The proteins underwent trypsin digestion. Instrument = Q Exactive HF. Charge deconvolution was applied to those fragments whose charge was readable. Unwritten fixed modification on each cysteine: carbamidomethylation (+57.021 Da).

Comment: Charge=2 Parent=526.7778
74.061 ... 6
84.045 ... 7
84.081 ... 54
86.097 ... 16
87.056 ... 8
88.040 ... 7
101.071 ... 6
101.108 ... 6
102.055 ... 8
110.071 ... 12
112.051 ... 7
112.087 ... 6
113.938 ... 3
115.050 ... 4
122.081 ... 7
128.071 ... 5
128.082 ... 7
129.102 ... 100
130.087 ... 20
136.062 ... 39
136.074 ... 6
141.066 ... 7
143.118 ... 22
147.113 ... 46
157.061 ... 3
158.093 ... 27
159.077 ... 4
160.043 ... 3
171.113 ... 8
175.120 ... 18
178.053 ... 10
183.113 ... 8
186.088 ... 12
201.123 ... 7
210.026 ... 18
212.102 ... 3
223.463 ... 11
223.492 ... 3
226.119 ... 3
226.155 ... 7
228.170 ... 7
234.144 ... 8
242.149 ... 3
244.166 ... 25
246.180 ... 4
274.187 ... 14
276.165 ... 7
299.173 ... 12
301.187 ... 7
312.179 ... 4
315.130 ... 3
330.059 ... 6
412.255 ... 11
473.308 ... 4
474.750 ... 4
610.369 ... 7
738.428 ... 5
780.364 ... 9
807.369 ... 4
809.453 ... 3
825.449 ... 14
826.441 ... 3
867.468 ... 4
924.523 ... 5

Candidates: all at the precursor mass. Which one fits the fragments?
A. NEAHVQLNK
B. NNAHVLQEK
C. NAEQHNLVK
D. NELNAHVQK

C - NAEQHNLVK. The b and y ions that match come to 5 for A, 1 for B, 9 for C and 2 for D.

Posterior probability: 99%
Fragment assignments: imm E-H2O = 84.045 | imm K-NH3 = 84.081 | imm L/I = 86.097 | a_1 = 87.056 | imm Q = 101.071 | imm K = 101.108 | imm E = 102.055 | imm H = 110.071 | y_1-H2O = 129.102 | y_1-NH3 = 130.087 | y_1 = 147.113 | a_2 = 158.093 | b_2 = 186.088 | y_2-H2O = 228.170 | y_2 = 246.180 | b_3 = 315.130 | y_4 = 473.308 | y_5 = 610.369 | y_6 = 738.428 | b_7 = 807.369 | y_7 = 867.468